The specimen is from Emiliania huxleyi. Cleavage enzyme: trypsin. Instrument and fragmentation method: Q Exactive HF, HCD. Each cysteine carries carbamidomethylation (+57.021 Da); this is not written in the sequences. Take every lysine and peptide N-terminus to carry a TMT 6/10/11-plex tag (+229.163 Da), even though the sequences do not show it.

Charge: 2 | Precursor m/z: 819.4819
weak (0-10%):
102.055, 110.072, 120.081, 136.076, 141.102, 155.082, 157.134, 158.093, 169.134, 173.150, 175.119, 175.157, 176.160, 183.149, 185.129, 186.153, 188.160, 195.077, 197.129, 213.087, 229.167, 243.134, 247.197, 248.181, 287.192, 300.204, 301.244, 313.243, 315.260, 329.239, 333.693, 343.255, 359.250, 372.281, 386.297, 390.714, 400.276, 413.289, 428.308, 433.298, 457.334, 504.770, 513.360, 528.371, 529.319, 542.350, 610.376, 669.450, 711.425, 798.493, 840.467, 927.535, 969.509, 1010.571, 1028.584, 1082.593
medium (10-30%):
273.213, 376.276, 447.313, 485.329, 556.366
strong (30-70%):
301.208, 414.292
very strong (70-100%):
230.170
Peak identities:
230.17 tag ion
301.21 b1
414.29 b2
485.33 b3
376.28 y1
556.37 b4
273.21 a1
447.31 y2
386.30 a2
669.45 b5
136.08 immonium Y
610.38 y3
711.43 y4
798.49 b6
927.54 b7
457.33 a3
969.51 y6
840.47 y5
1082.59 y7
1028.58 b8
157.13 internal LA-CO
185.13 internal LA
1010.57 b8-H2O
359.25 y1-NH3
102.06 immonium E
243.13 internal LE
528.37 a4
Top hit: ALAALEETYAK
Confidence: secure
Not ruled out: none
Mass error: +3.1 ppm
Matched intensity: 71%